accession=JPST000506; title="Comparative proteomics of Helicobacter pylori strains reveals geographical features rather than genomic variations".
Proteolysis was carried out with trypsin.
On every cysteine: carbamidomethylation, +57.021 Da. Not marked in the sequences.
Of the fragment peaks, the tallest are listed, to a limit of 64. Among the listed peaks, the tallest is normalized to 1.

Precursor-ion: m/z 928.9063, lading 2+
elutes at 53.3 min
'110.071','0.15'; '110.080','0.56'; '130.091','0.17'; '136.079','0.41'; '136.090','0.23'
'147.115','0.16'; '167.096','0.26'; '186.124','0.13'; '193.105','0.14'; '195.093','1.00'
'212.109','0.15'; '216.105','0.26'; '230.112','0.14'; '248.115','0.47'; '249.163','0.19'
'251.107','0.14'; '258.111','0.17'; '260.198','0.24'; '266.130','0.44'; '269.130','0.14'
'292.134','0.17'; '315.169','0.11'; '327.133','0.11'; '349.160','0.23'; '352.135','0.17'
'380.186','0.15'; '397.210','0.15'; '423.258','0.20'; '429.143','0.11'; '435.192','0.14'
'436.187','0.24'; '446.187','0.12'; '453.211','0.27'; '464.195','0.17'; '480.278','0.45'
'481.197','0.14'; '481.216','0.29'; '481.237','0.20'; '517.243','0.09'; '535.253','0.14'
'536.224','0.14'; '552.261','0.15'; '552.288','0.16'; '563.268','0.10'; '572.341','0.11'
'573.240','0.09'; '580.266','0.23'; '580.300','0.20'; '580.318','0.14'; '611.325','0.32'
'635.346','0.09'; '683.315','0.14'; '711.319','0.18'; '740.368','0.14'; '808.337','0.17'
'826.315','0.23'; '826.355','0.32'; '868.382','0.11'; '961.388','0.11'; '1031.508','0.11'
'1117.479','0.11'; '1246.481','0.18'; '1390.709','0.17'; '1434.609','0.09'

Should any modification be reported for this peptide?
Nope.

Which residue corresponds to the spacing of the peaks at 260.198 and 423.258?
The separation is 163.060, consistent with tyrosine (Y) at residue mass 163.063.

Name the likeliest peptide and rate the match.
{"HGATNVMDYQEMGYLK": "99%"}

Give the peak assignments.
110.071 imm H, 130.091 y1-NH3, 147.115 y1, 167.096 a2, 195.093 b2, 230.112 int. GAT, 248.115 b3-H2O, 258.111 int. QE, 260.198 y2, 266.130 b3, 292.134 int. YQ, 315.169 int. TNV, 349.160 b4-H2O, 352.135 int. MGY, 423.258 y3, 464.195 b5-NH3, 480.278 y4, 481.216 b5, 552.288 a6, 563.268 b6-NH3, 580.300 b6, 611.325 y5, 711.319 b7, 740.368 y6, 808.337 b8-H2O, 826.355 b8, 1031.508 y8, 1117.479 b10, 1246.481 b11, 1434.609 b13

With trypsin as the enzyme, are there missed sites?
No missed cleavages.